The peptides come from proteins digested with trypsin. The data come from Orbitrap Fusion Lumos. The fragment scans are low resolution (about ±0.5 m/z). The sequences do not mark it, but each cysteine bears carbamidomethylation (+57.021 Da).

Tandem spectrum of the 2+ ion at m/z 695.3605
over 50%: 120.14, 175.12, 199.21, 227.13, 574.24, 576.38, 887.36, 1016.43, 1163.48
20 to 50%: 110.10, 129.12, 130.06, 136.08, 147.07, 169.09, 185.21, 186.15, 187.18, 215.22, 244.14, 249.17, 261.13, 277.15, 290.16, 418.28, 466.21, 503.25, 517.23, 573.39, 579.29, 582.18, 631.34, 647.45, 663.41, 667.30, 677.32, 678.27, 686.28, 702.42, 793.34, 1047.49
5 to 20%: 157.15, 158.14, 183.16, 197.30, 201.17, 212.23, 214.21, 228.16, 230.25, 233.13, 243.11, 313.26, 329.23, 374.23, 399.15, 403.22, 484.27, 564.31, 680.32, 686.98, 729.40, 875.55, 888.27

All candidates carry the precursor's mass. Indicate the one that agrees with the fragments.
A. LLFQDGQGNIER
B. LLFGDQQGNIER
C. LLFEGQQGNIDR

C; LLFEGQQGNIDR.

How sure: 99%
Marked peaks: y8 = 887.36, a2 = 199.21, b2 = 227.13, y1 = 175.12, imm F = 120.14, y5 = 574.24, y10 = 1163.48, y9 = 1016.43, y6 = 702.42, y10 2+ = 582.18, b4 = 503.25, prec-H2O 2+ = 686.28, y4 = 517.23, y2 = 290.16, y8 iso1 = 888.27, y1-NH3 = 158.14, b3 = 374.23, y3 = 403.22, y1-H2O = 157.15